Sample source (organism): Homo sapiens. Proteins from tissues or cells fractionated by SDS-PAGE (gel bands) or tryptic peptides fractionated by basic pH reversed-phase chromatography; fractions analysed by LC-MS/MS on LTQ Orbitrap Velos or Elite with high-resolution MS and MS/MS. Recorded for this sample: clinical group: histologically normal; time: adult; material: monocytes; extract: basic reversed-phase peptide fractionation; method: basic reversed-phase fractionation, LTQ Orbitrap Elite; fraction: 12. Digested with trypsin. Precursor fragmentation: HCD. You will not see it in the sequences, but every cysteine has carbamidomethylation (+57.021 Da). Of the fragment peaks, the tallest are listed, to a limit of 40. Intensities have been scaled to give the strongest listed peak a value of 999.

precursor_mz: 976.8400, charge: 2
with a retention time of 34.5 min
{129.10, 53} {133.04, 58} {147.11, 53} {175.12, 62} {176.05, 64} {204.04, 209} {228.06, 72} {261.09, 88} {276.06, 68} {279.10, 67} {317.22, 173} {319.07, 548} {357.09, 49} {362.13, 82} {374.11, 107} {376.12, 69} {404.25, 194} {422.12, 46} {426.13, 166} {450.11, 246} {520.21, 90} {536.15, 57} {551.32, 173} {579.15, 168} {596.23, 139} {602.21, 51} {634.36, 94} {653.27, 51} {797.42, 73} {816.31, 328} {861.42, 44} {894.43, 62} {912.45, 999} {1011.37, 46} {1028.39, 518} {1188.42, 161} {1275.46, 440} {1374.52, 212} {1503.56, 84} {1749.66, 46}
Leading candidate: [Carbamyl]-CDMEVSCPDGYTCCR
Certainty: 0.99
Modified residues: carbamylation on the N-terminus
Chemical formula: C73H113N23O30S5
Monoisotopic mass: 1951.6627 Da
Precursor error: +1.4 ppm
Intensity explained: 55%
Bond coverage: 10 of 14
Observed mass: 1951.665 Da
Peaks accounted for: immonium C(cam) at 133.04, y1 at 175.12, a1 at 176.05, b1 at 204.04, int(ME) at 261.09, b2 at 319.07, int(DME) at 376.12, a3 at 422.12, b3 at 450.11, b4 at 579.15, y4 at 596.23, y6 at 816.31, y8-17 at 1011.37, y8 at 1028.39, y9 at 1188.42, y10 at 1275.46, y11 at 1374.52, y12 at 1503.56